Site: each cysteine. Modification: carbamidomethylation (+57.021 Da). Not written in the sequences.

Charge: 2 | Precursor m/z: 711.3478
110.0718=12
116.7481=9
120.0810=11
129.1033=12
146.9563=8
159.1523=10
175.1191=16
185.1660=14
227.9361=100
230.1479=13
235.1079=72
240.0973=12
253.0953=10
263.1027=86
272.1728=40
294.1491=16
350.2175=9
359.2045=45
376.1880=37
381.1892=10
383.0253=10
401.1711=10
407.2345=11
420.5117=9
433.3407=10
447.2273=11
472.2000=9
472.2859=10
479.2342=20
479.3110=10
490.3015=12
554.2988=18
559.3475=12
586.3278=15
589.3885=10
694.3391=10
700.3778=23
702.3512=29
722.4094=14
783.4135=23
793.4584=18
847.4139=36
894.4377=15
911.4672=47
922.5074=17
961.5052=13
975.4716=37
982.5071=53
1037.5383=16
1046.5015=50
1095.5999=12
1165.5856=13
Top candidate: DFLAQM[+15.9949]NNLSPR (99%)
Modified residues: oxidation on M6
Molecular formula: C60H96N18O20S
Calculated monoisotopic mass: 1420.6769 Da
Precursor mass error: +2.9 ppm
Explained intensity: 59%
Backbone bonds with an ion: 10 of 11
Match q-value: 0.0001
Measured neutral mass: 1420.681 Da
Fragment matches:
| m/z | ion |
|---|---|
| 175.1191 | y(1) |
| 272.1728 | y(2) |
| 359.2045 | y(3) |
| 472.2859 | y(4) |
| 586.3278 | y(5) |
| 700.3778 | y(6) |
| 847.4139 | y(7) |
| 975.4716 | y(8) |
| 1046.5015 | y(9) |
| 263.1027 | b(2) |
| 376.1880 | b(3) |
| 447.2273 | b(4) |
| 783.4135 | y(7)-CH4SO |
| 911.4672 | y(8)-CH4SO |
| 479.2342 | y(8)-H2O++ |
| 982.5071 | y(9)-CH4SO |
| 1095.5999 | y(10)-CH4SO |
| 235.1079 | a(2) |
| 702.3512 | prec-H2O++ |
| 120.0810 | Imm-F |

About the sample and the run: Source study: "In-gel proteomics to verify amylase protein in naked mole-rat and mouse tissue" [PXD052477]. The study's record names Mus musculus and Heterocephalus glaber. Sample details: extract: in-gel tryptic digest. Digestion of the proteins employed trypsin. Which instrument and fragmentation? Orbitrap Exploris 480 and HCD.